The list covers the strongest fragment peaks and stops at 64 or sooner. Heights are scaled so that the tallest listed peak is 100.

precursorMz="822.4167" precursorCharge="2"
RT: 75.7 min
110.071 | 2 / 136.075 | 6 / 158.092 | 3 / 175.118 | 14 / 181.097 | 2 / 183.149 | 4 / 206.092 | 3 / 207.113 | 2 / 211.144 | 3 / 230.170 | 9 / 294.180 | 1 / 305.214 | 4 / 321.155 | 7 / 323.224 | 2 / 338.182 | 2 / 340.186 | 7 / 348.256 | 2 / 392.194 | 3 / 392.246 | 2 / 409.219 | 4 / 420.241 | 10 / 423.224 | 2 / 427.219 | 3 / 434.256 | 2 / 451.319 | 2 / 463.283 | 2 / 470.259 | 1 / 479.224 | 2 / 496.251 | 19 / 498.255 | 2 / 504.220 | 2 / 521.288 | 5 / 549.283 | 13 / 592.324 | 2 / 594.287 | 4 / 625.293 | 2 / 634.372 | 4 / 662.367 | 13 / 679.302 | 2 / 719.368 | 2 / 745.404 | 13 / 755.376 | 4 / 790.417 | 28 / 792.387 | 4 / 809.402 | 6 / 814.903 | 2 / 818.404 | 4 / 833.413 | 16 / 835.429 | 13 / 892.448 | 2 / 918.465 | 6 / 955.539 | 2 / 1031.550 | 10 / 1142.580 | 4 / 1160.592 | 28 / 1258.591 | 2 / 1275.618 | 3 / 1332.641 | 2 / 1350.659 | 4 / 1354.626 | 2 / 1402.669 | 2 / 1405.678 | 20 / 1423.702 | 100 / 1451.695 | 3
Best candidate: (tmtpro)-DELM(ox)PLESAYR
Est. probability: 0.99
Elemental formula: C65[13C]7H115N15[15N]2O24S
Theoretical neutral mass: 1642.8197 Da
Explained intensity: 52%
Protein match: Cartilage-associated protein (Crtap, Q9CYD3)
Location: 38-48
Protein's organism: Mus musculus
Observed mass: 1642.819 Da
Order not shown by the fragments: P5-L6
Ion assignments:
136.075  immonium Y
158.092  y1-NH3
175.118  y1
305.214  cleaved tag
321.155  y2-NH3
338.182  y2
340.186  internal PLE
392.194  y3-NH3
392.246  a1
409.219  y3
420.241  b1
427.219  internal PLES
479.224  y4-NH3
496.251  y4
498.255  internal PLESA
521.288  a2
549.283  b2
625.293  y5
634.372  a3
662.367  b3
745.404  b4-CH4SO
790.417  prec-CH4SO^2
809.402  b4
818.404  y7-NH3
835.429  y7
918.465  y8-CH4SO
955.539  b6-CH4SO
1031.550  y9-CH4SO
1160.592  y10-CH4SO
1451.695  b10-H2O

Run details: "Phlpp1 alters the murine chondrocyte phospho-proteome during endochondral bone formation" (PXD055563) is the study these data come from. Species sampled: Mus musculus. Recorded for this sample: material: chondrocytes; extract: total protein (unenriched); fraction: 02. Proteolysis: trypsin. The instrument used was Orbitrap Fusion Lumos.